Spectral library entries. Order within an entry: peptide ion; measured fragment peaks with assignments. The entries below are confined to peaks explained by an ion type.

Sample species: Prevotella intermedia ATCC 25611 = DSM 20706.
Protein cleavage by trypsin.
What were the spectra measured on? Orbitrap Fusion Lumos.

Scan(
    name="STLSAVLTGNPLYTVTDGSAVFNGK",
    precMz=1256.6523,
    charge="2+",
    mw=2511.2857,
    moz=np.array([204.1340, 211.1444, 215.1390, 258.1447, 284.1606, 318.1774, 371.1930, 371.2289, 442.2303, 448.2200, 460.2411, 465.2465, 531.3149, 541.2989, 559.3096, 564.3146, 635.3530, 722.3867, 773.4406, 779.4053, 894.4346, 995.4813, 1094.5491, 1195.5969, 1358.6631, 1551.7773, 1568.7949, 1739.8562, 1740.8602, 1840.9143, 1954.0017]),
    abundance=np.array([18, 16, 15, 21, 46, 41, 24, 26, 61, 19, 31, 100, 15, 45, 38, 45, 33, 15, 15, 93, 36, 72, 44, 57, 33, 20, 97, 21, 27, 16, 20]),
    ion=["y2", "internal PL", "internal TL", "internal SAV", "b3-H2O", "y3", "b4-H2O", "internal LSAV", "b5-H2O", "y4-NH3", "b5", "y4", "a6", "b6-H2O", "b6", "y5", "y6", "y7", "b8", "y8", "y9", "y10", "y11", "y12", "y13", "y15-NH3", "y15", "y17", "y17 isotope", "y18", "y19"]
)
Est. probability: 99%

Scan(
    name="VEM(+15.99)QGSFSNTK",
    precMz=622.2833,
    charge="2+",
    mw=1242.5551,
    moz=np.array([129.1018, 130.0857, 147.1123, 201.1230, 229.1178, 248.1599, 259.0744, 276.1009, 277.0852, 358.1415, 362.2029, 376.1528, 425.7057, 449.2351, 476.2300, 499.7169, 508.2291, 596.3036, 683.3354, 722.3459, 740.3563, 850.4034, 851.3888, 868.4144, 951.4513, 1015.4493]),
    abundance=np.array([29, 12, 16, 60, 50, 14, 22, 24, 13, 8, 17, 20, 8, 42, 8, 10, 24, 28, 30, 8, 100, 11, 51, 33, 27, 28]),
    ion=["y1-H2O", "y1-NH3", "y1", "a2", "b2", "y2", "internal EM(+15.99)-H2O", "internal M(+15.99)Q", "internal EM(+15.99)", "b3-H2O", "y3", "b3", "y8-H2O++", "y4", "y9-CH4SO++", "y9-NH3++", "y9++", "y5", "y6", "y7-H2O", "y7", "y8-H2O", "y8-NH3", "y8", "y9-CH4SO", "y9"]
)
Est. probability: 99%

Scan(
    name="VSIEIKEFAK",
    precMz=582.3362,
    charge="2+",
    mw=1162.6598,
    moz=np.array([84.0803, 86.0960, 120.0804, 129.1019, 130.0858, 147.1124, 159.1125, 187.1074, 201.1231, 215.1384, 218.1499, 243.1339, 282.1806, 330.1655, 365.2177, 423.7391, 429.2338, 476.2508, 489.2867, 494.2608, 532.8024, 622.3546, 735.4392, 846.4713, 864.4807, 977.5642, 1064.5958]),
    abundance=np.array([11, 100, 14, 44, 17, 30, 28, 34, 21, 10, 13, 16, 18, 16, 16, 26, 13, 13, 35, 27, 60, 36, 48, 15, 95, 37, 41]),
    ion=["immonium K-NH3", "immonium L/I", "immonium F", "y1-H2O", "y1-NH3", "y1", "a2", "b2", "y2-NH3", "internal IE-CO", "y2", "internal IE", "b3-H2O", "internal SIE", "y3", "y7-H2O++", "b4", "y4-H2O", "y8++", "y4", "y9++", "y5", "y6", "y7-H2O", "y7", "y8", "y9"]
)
Est. probability: 99%

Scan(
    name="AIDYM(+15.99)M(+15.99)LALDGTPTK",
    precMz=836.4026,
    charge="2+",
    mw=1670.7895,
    moz=np.array([129.1018, 136.0755, 147.1126, 157.1334, 185.1282, 300.1552, 345.2135, 485.2736, 503.2840, 618.3114, 802.4288]),
    abundance=np.array([19, 47, 19, 48, 49, 33, 100, 36, 45, 48, 37]),
    ion=["y1-H2O", "immonium Y", "y1", "a2", "b2", "b3", "y3", "y5-H2O", "y5", "y6", "y8"]
)
Est. probability: 99%